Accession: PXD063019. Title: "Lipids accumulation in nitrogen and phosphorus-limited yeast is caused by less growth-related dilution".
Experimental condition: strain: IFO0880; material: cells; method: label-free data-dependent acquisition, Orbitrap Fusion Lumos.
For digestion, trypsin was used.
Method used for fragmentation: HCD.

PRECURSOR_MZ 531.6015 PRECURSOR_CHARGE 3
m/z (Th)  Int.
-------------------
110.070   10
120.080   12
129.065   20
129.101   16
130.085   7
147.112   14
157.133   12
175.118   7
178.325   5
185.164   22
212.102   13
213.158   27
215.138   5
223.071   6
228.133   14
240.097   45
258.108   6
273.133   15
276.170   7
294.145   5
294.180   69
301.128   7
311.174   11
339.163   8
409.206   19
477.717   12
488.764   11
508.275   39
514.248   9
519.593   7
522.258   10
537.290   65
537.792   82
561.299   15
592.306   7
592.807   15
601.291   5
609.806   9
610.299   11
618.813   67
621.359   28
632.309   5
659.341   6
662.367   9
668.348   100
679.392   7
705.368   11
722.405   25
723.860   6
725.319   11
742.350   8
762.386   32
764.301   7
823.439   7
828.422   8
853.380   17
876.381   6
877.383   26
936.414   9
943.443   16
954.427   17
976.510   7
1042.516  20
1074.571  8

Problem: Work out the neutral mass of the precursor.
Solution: (m/z − 1.00728) × 3 = 1591.783 Da.

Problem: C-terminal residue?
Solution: That is lysine (K).

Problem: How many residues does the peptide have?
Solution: Its length is 13 residues.

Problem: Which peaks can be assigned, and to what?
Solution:
y11 2+	668.348
y2	294.180
y10 2+	618.813
b2-H2O	240.097
y4	508.275
y5	621.359
int IV	213.158
y6	722.405
int IV-CO	185.164
y3	409.206
b7-H2O	853.380
b8-H2O	954.427
y1-H2O	129.101
y9 2+	561.299
y1	147.112
int QV	228.133
Imm-F	120.080
b8-H2O 2+	477.717
b6-H2O	725.319
y10-H2O 2+	609.806
b3-H2O	339.163
y2-H2O	276.170
y1-NH3	130.085
y11-H2O 2+	659.341
b2	258.108
int TI	215.138

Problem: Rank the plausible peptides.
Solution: EQVDRDQTIVDFK - 99%

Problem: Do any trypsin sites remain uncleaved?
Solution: The number of missed sites is 1: after R5.

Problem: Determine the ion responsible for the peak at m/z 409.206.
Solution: The identity of the m/z 409.206 peak is y3: the last 3 residues (DFK), charge 1+.

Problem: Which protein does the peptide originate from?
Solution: BY PROTMAP: gi|342319919|gb|EGU11864.1| Pre-mRNA-processing ATP-dependent RNA helicase PRP5 [Rhodotorula glutinis ATCC 204091] (FGENESH: predicted gene_2.226, A0A0K3CDE0, Rhodotorula toruloides), residues 859 to 871 (other genes whose proteins hold it: 3).

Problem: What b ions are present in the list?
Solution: b2.